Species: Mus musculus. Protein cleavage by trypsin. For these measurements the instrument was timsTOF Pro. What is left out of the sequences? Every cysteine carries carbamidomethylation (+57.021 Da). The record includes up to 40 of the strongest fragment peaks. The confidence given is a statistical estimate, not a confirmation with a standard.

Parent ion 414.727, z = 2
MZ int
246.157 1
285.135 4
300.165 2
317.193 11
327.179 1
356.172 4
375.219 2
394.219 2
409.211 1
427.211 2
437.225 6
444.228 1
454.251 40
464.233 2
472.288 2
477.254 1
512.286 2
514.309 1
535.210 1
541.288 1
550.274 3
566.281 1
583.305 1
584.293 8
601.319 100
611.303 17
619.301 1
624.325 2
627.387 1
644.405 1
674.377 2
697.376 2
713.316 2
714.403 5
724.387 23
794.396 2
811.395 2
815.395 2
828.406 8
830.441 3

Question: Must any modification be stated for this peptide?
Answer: Negative.

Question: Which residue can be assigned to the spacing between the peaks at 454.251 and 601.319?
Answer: Delta = 147.068; match: phenylalanine (F) (residue mass 147.068).

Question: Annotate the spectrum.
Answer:
- y2, 246.16
- int FH, 285.14
- y3-NH3, 300.17
- y3, 317.19
- int FHA, 356.17
- int FHAA, 427.21
- y4-NH3, 437.23
- y4, 454.25
- y5-NH3, 584.29
- y5, 601.32
- y6-NH3, 697.38
- y6, 714.40

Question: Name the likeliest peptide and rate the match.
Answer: NIFHAAR
Chance of being right: 99%